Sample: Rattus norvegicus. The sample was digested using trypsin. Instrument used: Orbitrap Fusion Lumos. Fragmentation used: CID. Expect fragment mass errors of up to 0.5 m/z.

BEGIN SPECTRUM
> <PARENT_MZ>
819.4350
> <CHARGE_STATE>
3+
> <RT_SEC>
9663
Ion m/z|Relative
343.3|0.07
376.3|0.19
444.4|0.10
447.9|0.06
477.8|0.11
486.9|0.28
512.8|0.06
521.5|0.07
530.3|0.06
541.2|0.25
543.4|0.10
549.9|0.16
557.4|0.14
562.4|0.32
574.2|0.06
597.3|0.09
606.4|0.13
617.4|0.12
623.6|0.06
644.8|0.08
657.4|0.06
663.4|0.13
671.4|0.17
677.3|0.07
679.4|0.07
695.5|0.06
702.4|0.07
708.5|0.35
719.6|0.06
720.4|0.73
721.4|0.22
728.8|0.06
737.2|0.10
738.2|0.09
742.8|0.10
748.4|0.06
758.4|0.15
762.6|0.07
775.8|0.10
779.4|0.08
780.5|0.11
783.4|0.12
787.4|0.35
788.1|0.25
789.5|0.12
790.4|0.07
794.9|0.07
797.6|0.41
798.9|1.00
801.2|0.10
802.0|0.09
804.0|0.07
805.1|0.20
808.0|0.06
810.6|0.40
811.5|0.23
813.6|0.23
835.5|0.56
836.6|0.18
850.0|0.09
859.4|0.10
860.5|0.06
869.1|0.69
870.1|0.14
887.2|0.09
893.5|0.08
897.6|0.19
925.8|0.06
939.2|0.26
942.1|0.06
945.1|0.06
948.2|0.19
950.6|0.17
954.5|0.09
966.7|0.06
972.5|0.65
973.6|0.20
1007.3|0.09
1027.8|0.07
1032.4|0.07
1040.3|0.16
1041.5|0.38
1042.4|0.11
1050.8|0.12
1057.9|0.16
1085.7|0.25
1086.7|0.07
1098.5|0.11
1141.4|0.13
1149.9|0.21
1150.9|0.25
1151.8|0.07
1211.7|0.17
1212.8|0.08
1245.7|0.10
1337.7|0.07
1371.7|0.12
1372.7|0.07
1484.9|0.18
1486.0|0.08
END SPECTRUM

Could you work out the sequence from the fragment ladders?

The precursor ion (m/z 819.4350, charge 3+) has a neutral mass of 2455.283 Da.

y ladder, read from the C-terminal end, beginning with water plus a proton (19.018):
y1 376.3: +357.3 = K(+229.16)
y2 562.4: +186.1 = W
y3 663.4: +101.0 = T
y4 720.4: +57.0 = G
y5 835.5: +115.1 = D
y6 972.5: +137.0 = H
y7 1085.7: +113.2 = L/I
y8 1245.7: +160.0 = C(+57.02)
Last y ion to whole peptide (MH+): 1210.6 = a gap, left open

b ladder, starting at 1.007 for a proton, read from the N-terminus:
b1 343.3: +342.3 = L/I with the terminal +229.16
b2 444.4: +101.1 = T
b3 557.4: +113.0 = L/I
b4 671.4: +114.0 = N
b5 758.4: +87.0 = S
b? 1098.5: +340.1 = a gap, left open
b? 1211.7: +113.2 = L/I
b? 1371.7: +160.0 = C(+57.02)
b? 1484.9: +113.2 = L/I

Result: [+229.1629]-LTLNS[gap 340.1]LC[+57.0215]LHDGTWK[+229.1629], incomplete where a mass is shown. Leu and Ile weigh the same, so both are written L.

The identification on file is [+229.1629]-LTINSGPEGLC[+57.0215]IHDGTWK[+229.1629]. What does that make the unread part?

Gap 340.1 -> GPEG (340.138)
Calculated mass 2455.294 Da; observed 2455.283 Da.

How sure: almost certain
Fragment assignments: b1 (343.3), y1 (376.3), b2 (444.4), y6^2 (486.9), y7^2 (543.4), b9^2 (549.9), b3 (557.4), y2 (562.4), b10-H2O^2 (597.3), b10^2 (606.4), y8^2 (623.6), y3 (663.4), b4 (671.4), b11-H2O^2 (677.3), y4-H2O (702.4), y10^2 (708.5), y4 (720.4), y4 M+1 (721.4), b12^2 (742.8), b5 (758.4), b6-H2O (797.6), precursor-H2O^3 (813.6), y5 (835.5), y5 M+1 (836.6), y13^2 (850.0), b14^2 (869.1), y14^2 (893.5), b15^2 (897.6), b16^2 (948.2), y15^2 (950.6), y6-H2O (954.5), y6 (972.5), y6 M+1 (973.6), y16^2 (1007.3), b17^2 or b8 (1041.5), y17^2 (1057.9), y7 (1085.7), y7 M+1 (1086.7), b9 (1098.5), b10 (1211.7), b10 M+1 (1212.8), y8 (1245.7), b11 (1371.7), b11 M+1 (1372.7), b12 (1484.9), b12 M+1 (1486.0)